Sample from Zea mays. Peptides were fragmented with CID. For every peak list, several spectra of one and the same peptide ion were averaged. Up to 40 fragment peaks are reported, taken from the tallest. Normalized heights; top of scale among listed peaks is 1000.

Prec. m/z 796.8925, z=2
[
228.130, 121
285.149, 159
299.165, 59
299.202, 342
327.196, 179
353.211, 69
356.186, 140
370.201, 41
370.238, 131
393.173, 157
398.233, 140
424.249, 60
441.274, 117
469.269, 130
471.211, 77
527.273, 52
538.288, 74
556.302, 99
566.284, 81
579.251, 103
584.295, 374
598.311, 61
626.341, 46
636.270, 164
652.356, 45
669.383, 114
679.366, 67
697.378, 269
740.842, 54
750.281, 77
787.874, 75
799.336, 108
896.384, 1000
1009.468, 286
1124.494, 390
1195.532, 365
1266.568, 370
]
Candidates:
1. IGGVAADLPYGWMDK (confidence 99%)
PTMs: none
Explained intensity: 88%
Bond coverage: 10 of 14
From protein: NAD(P)H-quinone oxidoreductase subunit H, chloroplastic (ndhH, P25709)
Species: Zea mays
Annotation: 393.173 = y3 +MDK, 579.251 = y4 +W, 636.270 = y5 +G, 799.336 = y6 +Y, 896.384 = y7 +P, 1009.468 = y8 +L, 1124.494 = y9 +D, 1195.532 = y10 +A, 1266.568 = y11 +A, 228.130 = b3 +IGG, 327.196 = b4 +V, 398.233 = b5 +A, 469.269 = b6 +A, 584.295 = b7 +D, 697.378 = b8 +L, 566.284 = b7-H2O, 679.366 = b8-H2O, 299.202 = a4, 370.238 = a5, 441.274 = a6, 556.302 = a7, 669.383 = a8, 787.874 = parent-H2O 2+, 285.149 = int. GGVA, 299.165 = int. GVAA, 750.281 = int. PYGWMD